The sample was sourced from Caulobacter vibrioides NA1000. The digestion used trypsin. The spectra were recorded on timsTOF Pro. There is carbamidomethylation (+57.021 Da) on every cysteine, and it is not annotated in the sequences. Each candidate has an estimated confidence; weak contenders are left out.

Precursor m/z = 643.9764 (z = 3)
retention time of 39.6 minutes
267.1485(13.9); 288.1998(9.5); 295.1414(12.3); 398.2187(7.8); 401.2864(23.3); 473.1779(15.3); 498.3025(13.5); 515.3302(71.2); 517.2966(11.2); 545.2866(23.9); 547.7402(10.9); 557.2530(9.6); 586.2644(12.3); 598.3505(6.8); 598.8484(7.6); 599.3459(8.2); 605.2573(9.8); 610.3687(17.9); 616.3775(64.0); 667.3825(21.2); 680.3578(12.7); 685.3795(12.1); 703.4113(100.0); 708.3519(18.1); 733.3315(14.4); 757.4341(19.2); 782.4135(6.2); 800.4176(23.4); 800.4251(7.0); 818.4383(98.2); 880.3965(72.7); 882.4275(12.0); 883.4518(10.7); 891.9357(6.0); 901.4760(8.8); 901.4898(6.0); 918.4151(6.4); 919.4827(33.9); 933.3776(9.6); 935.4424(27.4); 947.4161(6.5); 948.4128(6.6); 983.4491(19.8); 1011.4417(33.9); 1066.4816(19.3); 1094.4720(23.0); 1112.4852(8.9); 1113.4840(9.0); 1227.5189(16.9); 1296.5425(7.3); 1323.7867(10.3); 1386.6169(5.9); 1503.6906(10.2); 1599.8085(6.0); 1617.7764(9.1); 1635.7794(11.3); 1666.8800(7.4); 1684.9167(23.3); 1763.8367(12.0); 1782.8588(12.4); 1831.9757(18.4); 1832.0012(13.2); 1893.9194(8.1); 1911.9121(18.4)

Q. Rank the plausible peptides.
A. FFLHYGDMTDSTNLIR, 99%

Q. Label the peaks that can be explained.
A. 267.1485 (a2), 288.1998 (y2), 295.1414 (b2), 398.2187 (int FLH), 401.2864 (y3), 473.1779 (int HYGD), 498.3025 (y4-NH3), 515.3302 (y4), 545.2866 (b4), 547.7402 (b9-H2O++), 599.3459 (y5-NH3), 605.2573 (b10-H2O++), 616.3775 (y5), 680.3578 (a5), 703.4113 (y6), 708.3519 (b5), 800.4251 (y7-H2O), 818.4383 (y7), 880.3965 (b7), 891.9357 (y15++), 901.4760 (y8-H2O), 919.4827 (y8), 983.4491 (a8), 1011.4417 (b8), 1094.4720 (b9-H2O), 1112.4852 (b9), 1113.4840 (b9 13C), 1227.5189 (b10), 1296.5425 (b11-H2O), 1617.7764 (y14-H2O), 1635.7794 (y14), 1782.8588 (y15)
Apparently also in the isolation window: VFTEMKPDIIFHAAALK/3 at m/z 644.35, with 610.3687 (y6), 757.4341 (y7), 1323.7867 (y12), 1684.9167 (y15), 1831.9757 (y16)